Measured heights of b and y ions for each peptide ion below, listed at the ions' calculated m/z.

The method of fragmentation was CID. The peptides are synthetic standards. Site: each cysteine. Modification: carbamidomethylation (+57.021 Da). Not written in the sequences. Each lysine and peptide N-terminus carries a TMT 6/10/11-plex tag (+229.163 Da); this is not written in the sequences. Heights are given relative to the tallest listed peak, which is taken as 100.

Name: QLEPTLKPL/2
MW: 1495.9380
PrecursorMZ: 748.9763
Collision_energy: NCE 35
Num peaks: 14
358.23 15 b1
471.31 12 b2
586.41 5 y3
600.36 48 b3
634.90 100 b7^2+
683.43 2 b8^2+
699.50 3 y4
798.46 6 b5
800.54 2 y5
897.60 45 y6
911.54 10 b6
1026.64 8 y7
1139.72 12 y8
1268.80 2 b7

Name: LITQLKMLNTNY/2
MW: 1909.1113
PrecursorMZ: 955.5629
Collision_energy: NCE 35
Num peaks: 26
343.25 10 b1
397.17 1 y3
456.34 9 b2
556.80 2 y7^2+
557.39 6 b3
578.40 14 b6^2+
643.92 15 b7^2+
677.37 1 y9^2+
685.44 9 b4
700.46 25 b8^2+
727.90 2 y10^2+
755.34 2 y6
757.48 38 b9^2+
784.44 4 y11^2+
798.53 41 b5
808.00 58 b10^2+
865.03 100 b11^2+
1112.60 13 y7
1155.79 6 b6
1225.68 7 y8
1286.83 5 b7
1353.74 3 y9
1399.91 6 b8
1454.79 13 y10
1513.95 2 b9
1567.87 6 y11

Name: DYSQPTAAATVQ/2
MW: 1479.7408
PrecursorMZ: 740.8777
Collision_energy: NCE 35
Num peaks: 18
246.14 6 y2
345.20 28 b1
418.23 6 y4
489.27 11 y5
560.30 11 y6
595.29 17 b3
661.35 11 y7
723.35 100 b4
758.40 39 y8
886.46 6 y9
921.45 17 b6
973.49 6 y10
992.49 22 b7
1063.53 17 b8
1134.56 28 b9
1136.56 17 y11
1235.61 17 b10
1334.68 22 b11

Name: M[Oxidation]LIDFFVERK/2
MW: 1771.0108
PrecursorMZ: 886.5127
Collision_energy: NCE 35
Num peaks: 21
376.28 12 y1
377.21 5 b1
490.29 5 b2
527.82 34 y6^2+
532.38 24 y2
585.33 3 y7^2+
603.37 5 b3
661.42 4 y3
698.88 5 b9^2+
718.40 52 b4
760.49 4 y4
865.47 5 b5
907.56 6 y5
1012.54 2 b6
1054.62 100 y6
1111.61 3 b7
1169.65 15 y7
1240.65 11 b8
1282.74 8 y8
1395.82 9 y9
1396.75 11 b9

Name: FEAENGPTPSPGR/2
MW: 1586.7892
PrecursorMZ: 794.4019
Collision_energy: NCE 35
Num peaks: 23
329.19 19 y3
356.19 2 y7^2+
377.24 34 b1
416.23 4 y4
506.28 92 b2
513.28 50 y5
577.32 39 b3
614.33 3 y6
706.36 94 b4
711.38 27 y7
768.40 54 y8
820.40 56 b5
877.43 47 b6
882.44 98 y9
974.48 8 b7
1011.49 33 y10
1075.53 81 b8
1082.52 100 y11
1172.58 2 b9
1211.57 58 y12
1259.61 42 b10
1356.66 1 b11
1413.68 21 b12

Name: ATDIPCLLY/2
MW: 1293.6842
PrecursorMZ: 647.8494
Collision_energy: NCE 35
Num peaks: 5
295.17 14 y2
630.37 100 b4
665.33 71 y5
887.45 14 b6
1000.53 48 b7

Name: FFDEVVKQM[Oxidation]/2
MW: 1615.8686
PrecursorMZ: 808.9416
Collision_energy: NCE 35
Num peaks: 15
377.24 14 b1
524.31 9 b2
639.33 100 b3
651.37 12 y3
662.39 54 b7^2+
726.42 67 b8^2+
750.44 9 y4
768.38 44 b4
849.51 8 y5
867.45 22 b5
966.51 26 b6
978.55 45 y6
1093.58 8 y7
1240.64 9 y8
1323.77 9 b7

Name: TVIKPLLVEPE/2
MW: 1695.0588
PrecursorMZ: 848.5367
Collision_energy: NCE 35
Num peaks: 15
430.29 2 b2
543.37 1 b3
555.89 3 b6^2+
612.43 7 b7^2+
661.96 26 b8^2+
683.43 3 y10^2+
726.48 100 b9^2+
775.01 4 b10^2+
796.45 2 y7
900.63 5 b4
1110.77 1 b6
1153.70 1 y8
1223.85 2 b7
1322.92 3 b8
1451.96 5 b9

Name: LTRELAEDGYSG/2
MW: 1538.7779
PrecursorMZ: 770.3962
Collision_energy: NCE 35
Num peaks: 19
343.25 1 b1
457.29 3 b6^2+
521.81 11 b7^2+
579.32 100 b8^2+
599.27 2 y11^2+
600.40 1 b3
607.83 18 b9^2+
689.36 21 b10^2+
698.26 1 y7
729.45 3 b4
732.88 13 b11^2+
811.35 1 y8
842.53 3 b5
913.57 3 b6
1042.61 3 b7
1157.64 2 b8
1197.54 5 y11
1214.66 5 b9
1377.72 2 b10

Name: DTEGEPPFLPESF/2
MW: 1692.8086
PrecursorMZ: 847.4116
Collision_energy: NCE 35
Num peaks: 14
345.20 2 b1
479.21 47 y4
575.29 4 b3
592.30 23 y5
761.35 91 b5
836.42 4 y7
858.40 2 b6
933.47 96 y8
1062.51 2 y9
1102.53 35 b8
1119.54 2 y10
1215.61 100 b9
1349.63 1 y12
1441.70 1 b11

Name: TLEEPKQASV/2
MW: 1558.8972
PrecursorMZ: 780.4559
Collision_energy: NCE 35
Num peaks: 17
331.22 19 b1
444.30 17 b2
494.29 1 y7^2+
573.34 57 b3
578.85 18 b6^2+
642.88 48 b7^2+
678.40 82 b8^2+
702.39 85 b4
721.92 77 b9^2+
761.47 5 y5
799.44 2 b5
858.52 100 y6
987.57 35 y7
1116.61 22 y8
1156.70 3 b6
1229.69 19 y9
1284.76 1 b7

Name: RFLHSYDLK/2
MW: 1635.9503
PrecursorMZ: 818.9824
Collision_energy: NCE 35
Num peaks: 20
376.28 22 y1
386.27 7 b1
489.36 87 y2
517.29 2 b6^2+
533.34 2 b2
574.81 15 b7^2+
604.39 9 y3
626.35 2 y8^2+
631.35 4 b8^2+
646.42 6 b3
767.45 8 y4
783.48 12 b4
854.48 11 y5
870.51 2 b5
991.54 10 y6
1033.58 5 b6
1104.63 4 y7
1148.60 100 b7
1251.69 12 y8
1261.69 7 b8